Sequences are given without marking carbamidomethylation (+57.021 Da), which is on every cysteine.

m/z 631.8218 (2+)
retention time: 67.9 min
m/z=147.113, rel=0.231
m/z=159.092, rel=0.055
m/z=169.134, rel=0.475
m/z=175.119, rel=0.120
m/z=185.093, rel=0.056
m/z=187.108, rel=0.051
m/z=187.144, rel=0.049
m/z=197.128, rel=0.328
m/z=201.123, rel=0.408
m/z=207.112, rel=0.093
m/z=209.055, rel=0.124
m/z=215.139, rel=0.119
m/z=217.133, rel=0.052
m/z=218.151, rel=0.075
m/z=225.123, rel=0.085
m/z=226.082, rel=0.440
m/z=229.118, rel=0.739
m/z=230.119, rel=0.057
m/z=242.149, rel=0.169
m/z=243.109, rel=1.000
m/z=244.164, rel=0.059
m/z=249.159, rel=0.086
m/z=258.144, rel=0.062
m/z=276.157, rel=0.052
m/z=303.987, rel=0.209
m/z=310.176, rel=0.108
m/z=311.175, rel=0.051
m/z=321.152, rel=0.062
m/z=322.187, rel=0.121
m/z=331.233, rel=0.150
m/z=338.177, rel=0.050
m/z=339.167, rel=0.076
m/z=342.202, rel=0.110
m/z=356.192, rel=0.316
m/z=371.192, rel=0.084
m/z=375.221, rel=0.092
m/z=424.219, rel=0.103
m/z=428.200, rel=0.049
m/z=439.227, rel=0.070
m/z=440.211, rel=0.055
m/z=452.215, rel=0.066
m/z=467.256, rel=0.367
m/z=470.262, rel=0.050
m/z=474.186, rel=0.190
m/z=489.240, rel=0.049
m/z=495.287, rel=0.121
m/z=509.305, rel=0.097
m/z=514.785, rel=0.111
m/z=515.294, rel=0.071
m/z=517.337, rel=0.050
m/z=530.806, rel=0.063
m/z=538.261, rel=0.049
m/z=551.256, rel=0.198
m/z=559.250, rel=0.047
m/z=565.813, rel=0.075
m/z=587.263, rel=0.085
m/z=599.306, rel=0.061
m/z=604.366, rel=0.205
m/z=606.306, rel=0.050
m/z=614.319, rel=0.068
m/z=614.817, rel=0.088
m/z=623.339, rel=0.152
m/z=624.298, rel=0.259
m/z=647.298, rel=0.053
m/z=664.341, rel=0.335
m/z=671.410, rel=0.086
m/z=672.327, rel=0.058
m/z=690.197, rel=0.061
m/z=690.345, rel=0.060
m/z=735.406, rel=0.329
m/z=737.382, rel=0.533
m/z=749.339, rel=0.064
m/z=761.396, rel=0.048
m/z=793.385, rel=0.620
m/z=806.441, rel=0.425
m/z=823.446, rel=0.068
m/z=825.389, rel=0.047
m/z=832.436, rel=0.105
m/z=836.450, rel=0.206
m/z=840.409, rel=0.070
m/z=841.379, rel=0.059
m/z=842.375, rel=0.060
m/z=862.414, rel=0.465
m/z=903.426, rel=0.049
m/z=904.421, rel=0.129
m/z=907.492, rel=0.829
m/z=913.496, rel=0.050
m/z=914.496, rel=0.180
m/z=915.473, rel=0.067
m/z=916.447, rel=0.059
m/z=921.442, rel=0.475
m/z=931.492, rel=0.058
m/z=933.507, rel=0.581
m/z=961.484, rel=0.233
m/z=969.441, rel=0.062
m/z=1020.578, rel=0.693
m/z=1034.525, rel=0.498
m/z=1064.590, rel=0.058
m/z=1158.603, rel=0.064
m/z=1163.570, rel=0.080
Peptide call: VELQELNDRF (prob. 0.99)
Modified residues: none; Formula: C55H87N15O19; Calculated monoisotopic mass: 1261.6303 Da; Bond coverage: 7 of 9; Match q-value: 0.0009; Neutral mass: 1261.629 Da; Cleavage: one end was not made by the enzyme; Residues whose order the peaks leave open: N7-D8, R9-F10
Assigned peaks: y(2) at 322.187, y(4) at 551.256, y(5) at 664.341, y(6) at 793.385, y(7) at 921.442, y(8) at 1034.525, y(9) at 1163.570, b(2) at 229.118, b(3) at 342.202, b(4) at 470.262, b(5) at 599.306, y(7)-H2O at 903.426, y(7)-NH3 at 904.421, y(7)-H2O^2+ at 452.215, a(2) at 201.123, ELQ internal at 371.192

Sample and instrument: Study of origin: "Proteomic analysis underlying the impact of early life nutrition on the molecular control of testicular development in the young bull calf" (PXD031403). Source species: Bos taurus. Recorded for this sample: material: testes parenchyma. The peptides come from proteins digested with trypsin. MS2 spectra: HCD, acquired on Q Exactive.